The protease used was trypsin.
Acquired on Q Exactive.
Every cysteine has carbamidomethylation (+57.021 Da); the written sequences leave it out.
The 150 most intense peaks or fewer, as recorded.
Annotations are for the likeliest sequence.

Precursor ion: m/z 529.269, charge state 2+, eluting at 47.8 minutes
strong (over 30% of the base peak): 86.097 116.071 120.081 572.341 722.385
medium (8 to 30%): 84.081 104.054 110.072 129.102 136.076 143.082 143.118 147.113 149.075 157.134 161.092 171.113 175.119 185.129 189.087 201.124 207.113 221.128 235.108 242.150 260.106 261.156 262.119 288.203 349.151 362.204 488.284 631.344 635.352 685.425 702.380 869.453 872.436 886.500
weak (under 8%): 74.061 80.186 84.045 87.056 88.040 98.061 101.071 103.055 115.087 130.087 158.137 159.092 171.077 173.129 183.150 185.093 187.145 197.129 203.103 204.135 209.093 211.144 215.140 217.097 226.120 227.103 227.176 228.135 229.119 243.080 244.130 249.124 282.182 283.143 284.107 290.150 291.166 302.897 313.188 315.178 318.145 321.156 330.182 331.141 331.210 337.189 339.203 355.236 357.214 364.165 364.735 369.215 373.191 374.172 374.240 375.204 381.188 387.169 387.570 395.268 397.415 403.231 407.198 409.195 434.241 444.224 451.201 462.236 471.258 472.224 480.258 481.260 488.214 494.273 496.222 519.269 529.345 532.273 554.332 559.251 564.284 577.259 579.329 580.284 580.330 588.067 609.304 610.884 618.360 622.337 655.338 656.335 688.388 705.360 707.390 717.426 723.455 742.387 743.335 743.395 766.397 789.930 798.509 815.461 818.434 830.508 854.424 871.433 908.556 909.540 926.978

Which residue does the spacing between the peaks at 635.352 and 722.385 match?
They sit 87.033 apart, and that matches serine (S) (residue mass 87.032).

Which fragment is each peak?
74.061 [T immonium]; 84.081 [K-NH3 immonium]; 86.097 [L/I immonium]; 87.056 [N immonium]; 120.081 [F immonium]; 129.102 [y1-H2O]; 130.087 [y1-NH3]; 147.113 [y1]; 161.092 [a2]; 171.077 [b2-H2O]; 189.087 [b2]; 244.130 [y2-NH3]; 261.156 [y2]; 318.145 [b3-H2O]; 331.141 [int. SFN-H2O]; 349.151 [int. SFN]; 357.214 [y3-NH3]; 374.240 [y3]; 375.204 [int. FNL]; 462.236 [int. SFNL]; 471.258 [y4-NH3]; 488.284 [y4]; 496.222 [int. FSFN]; 635.352 [y5]; 705.360 [y6-NH3]; 722.385 [y6]; 869.453 [y7]

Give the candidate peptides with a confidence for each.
{"STFSFNLNK": "99%"}
Likely also present: MQIIPIASGK, charge 2, m/z 529.31; its peaks: 204.135 [y2]; 260.106 [b2]; 291.166 [y3]; 362.204 [y4]; 373.191 [b3]; 572.341 [y6]; 685.425 [y7]; 798.509 [y8]